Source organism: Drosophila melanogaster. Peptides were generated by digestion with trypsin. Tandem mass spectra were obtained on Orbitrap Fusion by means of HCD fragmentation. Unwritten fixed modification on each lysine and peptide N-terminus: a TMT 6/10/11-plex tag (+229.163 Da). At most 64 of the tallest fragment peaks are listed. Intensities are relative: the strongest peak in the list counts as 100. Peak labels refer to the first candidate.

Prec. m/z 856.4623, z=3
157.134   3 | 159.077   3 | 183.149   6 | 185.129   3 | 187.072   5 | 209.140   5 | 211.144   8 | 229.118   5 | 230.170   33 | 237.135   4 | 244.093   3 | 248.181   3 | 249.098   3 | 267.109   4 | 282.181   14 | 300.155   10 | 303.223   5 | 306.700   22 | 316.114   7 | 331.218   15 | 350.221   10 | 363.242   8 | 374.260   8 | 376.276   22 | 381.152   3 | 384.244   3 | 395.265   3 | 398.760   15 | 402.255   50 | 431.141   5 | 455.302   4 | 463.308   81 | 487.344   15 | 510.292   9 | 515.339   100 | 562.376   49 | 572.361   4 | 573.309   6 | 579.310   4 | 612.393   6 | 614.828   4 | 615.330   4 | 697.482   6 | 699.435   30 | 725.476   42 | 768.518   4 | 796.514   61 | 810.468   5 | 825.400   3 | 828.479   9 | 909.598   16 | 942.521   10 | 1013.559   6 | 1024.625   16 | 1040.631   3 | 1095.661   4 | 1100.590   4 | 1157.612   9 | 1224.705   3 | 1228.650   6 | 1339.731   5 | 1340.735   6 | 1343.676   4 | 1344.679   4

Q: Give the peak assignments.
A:
  376.28 y1+
  463.31 y2+
  562.38 y3+
  699.44 y4+
  350.22 y4++
  828.48 y5+
  942.52 y6+
  1013.56 y7+
  1100.59 y8+
  1157.61 y9+
  579.31 y9++
  1228.65 y10+
  614.83 y10++
  1343.68 y11+
  331.22 b1+
  402.26 b2+
  515.34 b3+
  612.39 b4+
  725.48 b5+
  796.51 b6+
  909.60 b7+
  1024.63 b8+
  1095.66 b9+
  1224.71 b10+
  1339.73 b11+
  810.47 y5-H2O+
  384.24 b2-H2O+
  303.22 a1+
  374.26 a2+
  487.34 a3+
  697.48 a5+
  768.52 a6+
  157.13 internal-AL-CO
  159.08 internal-SA
  183.15 internal-LP-CO
  185.13 internal-AL
  187.07 internal-DA
  209.14 internal-HV-CO
  211.14 internal-LP
  229.12 internal-ID
  237.14 internal-HV
  244.09 internal-NE
  249.10 internal-EH-H2O
  267.11 internal-EH
  282.18 internal-ALP
  300.16 internal-AID
  316.11 internal-DAE
  381.15 internal-NEH
  395.27 internal-ALPL
  431.14 internal-DAED
  510.29 internal-PLAID
  230.17 intact tag
  615.33 y10++ isotope
  1340.74 b11+ isotope
  1344.68 y11+ isotope

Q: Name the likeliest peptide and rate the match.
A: TALPLAIDAEDAGSANEHVSK
Confidence: 99%

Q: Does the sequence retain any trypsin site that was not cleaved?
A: None.

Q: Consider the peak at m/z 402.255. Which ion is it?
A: m/z: 402.255 | Ion: b2+ | Description: the first 2 residues (TA), charge 1+